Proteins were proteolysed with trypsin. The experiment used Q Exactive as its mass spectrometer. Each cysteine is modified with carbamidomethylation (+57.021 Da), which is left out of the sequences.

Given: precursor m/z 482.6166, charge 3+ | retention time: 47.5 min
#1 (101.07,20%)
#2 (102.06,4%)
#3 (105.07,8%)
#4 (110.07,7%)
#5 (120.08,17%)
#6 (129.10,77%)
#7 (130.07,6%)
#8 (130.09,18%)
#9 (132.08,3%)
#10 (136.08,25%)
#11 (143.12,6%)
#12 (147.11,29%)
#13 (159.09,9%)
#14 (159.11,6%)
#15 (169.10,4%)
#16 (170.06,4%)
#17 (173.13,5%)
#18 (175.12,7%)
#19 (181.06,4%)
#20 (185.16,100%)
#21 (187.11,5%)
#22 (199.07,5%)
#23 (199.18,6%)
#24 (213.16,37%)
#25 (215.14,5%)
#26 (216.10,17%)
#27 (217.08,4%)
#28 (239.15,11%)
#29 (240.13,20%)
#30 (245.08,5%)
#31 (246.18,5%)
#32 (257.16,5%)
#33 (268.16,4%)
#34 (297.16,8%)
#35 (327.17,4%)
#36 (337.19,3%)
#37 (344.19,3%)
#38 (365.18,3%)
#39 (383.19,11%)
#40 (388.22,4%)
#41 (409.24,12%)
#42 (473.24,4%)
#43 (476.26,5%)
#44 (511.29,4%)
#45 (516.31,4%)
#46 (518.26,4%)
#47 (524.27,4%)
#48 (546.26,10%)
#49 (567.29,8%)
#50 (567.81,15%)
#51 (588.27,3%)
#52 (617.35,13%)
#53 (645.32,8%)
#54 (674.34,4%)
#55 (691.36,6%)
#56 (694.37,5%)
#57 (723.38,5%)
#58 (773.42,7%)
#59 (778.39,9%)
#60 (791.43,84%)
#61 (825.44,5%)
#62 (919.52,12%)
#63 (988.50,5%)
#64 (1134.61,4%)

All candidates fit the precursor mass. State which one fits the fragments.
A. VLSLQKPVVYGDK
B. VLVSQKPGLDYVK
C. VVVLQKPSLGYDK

Candidate B.

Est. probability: 0.99
Marked peaks: 101.07: immonium Q, 129.10: y1-H2O, 130.09: y1-NH3, 136.08: immonium Y, 147.11: y1, 159.11: int VS-CO, 169.10: int VS-H2O, 185.16: a2, 187.11: int VS, 213.16: b2, 216.10: int SQ, 246.18: y2, 257.16: int QK, 268.16: int PGL, 344.19: int SQK, 383.19: int PGLD, 409.24: y3, 524.27: y4, 546.26: int PGLDY, 567.81: y10++, 617.35: y11++, 645.32: int PGLDYV, 694.37: y6, 773.42: y7-H2O, 791.43: y7, 919.52: y8, 1134.61: y10